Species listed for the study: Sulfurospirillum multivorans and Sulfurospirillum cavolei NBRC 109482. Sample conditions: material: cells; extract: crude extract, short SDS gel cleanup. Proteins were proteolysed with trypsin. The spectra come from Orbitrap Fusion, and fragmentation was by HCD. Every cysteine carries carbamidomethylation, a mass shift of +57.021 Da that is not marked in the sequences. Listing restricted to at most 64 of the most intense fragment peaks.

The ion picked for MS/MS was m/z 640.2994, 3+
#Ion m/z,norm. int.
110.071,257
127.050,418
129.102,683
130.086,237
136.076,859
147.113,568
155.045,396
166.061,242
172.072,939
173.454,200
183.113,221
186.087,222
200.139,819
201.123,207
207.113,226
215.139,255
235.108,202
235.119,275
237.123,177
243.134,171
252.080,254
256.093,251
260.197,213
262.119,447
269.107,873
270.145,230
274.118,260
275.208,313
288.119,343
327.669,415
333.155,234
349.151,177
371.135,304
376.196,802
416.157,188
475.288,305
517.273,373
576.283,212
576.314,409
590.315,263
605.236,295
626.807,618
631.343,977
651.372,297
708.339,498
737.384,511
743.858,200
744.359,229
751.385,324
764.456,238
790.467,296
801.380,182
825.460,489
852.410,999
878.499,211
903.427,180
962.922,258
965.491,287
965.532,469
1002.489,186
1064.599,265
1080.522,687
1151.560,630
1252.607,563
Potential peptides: {"GNFNAYTADIDFDAEKK": "very strong"}
Modifications: none; Molecular formula: C85H123N21O30; Precursor error: +1.0 ppm; Share of listed intensity explained: 45%; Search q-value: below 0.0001; Source protein: YceI family protein (SMUL_2408, A0AA86ANR5); Stretches of unproven order: G1-N2, F3-N4, A14-E15
Peak assignments: 147.113 [y1], 275.208 [y2], 475.288 [y4], 590.315 [y5], 737.384 [y6], 852.410 [y7], 965.491 [y8], 1080.522 [y9], 1151.560 [y10], 576.283 [y10++], 1252.607 [y11], 626.807 [y11++], 708.339 [y12++], 743.858 [y13++], 172.072 [b2], 129.102 [y1-H2O], 130.086 [y1-NH3], 155.045 [b2-NH3], 416.157 [b4-NH3], 288.119 [TAD internal], 333.155 [FNA internal], 349.151 [NAY internal], 136.076 [immonium Y], 744.359 [y13++ isotope]